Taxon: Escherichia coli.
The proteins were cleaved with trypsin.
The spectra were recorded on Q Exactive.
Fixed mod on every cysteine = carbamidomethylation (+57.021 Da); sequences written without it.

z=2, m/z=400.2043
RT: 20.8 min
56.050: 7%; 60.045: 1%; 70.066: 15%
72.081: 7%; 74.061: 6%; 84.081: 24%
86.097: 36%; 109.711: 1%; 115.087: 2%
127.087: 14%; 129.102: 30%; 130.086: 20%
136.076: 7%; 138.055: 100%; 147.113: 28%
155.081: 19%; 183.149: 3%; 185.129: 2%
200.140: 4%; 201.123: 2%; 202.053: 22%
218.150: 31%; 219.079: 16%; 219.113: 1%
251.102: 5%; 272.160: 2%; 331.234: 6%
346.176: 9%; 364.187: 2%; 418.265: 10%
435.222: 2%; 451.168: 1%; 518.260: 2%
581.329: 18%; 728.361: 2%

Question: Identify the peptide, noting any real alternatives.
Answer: AM[Oxidation]YSIAK
How sure: 0.99
Other possibilities: none

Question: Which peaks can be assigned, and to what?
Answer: imm S (60.045), imm K-NH3 (84.081), imm L/I (86.097), y1-H2O (129.102), y1-NH3 (130.086), imm Y (136.076), y1 (147.113), b2-CH4SO (155.081), y2-H2O (200.140), y2-NH3 (201.123), y2 (218.150), b2 (219.079), internal SIA (272.160), y3 (331.234), internal YSI-H2O (346.176), internal YSI (364.187), y4 (418.265), internal YSIA (435.222), b4-H2O (451.168), b5-CH4SO (518.260), y5 (581.329), y6 (728.361)